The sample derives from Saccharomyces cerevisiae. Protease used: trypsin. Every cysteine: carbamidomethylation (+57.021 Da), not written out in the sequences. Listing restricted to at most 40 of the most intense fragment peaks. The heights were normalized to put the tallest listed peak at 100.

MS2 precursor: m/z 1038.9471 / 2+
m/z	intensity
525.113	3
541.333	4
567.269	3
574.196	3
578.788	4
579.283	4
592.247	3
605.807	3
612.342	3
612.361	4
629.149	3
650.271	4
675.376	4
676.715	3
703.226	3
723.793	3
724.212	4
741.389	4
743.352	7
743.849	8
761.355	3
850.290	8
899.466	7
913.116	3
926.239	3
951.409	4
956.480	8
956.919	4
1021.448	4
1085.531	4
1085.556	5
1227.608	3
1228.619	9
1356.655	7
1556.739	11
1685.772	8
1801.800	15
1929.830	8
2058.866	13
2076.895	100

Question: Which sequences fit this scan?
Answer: NAARKAEASGEAAEEAEDEE (confident)

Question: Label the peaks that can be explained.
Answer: {"precursor": 2076.895, "b16": 1556.739, "y7": 850.290, "b19": 1929.830, "b17": 1685.772, "b15 2+ iso1": 743.849, "b10": 956.480, "b14": 1356.655, "b15 2+": 743.352, "b9": 899.466, "b11": 1085.531, "b19-NH3 2+": 956.919, "b12 2+": 578.788, "b6": 612.361, "b7": 741.389, "b13": 1227.608, "y5-H2O": 574.196}

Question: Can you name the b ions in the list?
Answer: b6, b7, b9, b10, b11, b12, b13, b14, b15, b16, b17 and b19.

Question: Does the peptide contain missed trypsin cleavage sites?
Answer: Missed sites: 2, after R4 and K5.

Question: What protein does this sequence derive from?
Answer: Small ribosomal subunit protein uS4B (RPS9B, P05755), residues 176 to 195.

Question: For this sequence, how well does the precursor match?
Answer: That is an error of -4.0 ppm, since the calculated m/z is 1038.9513.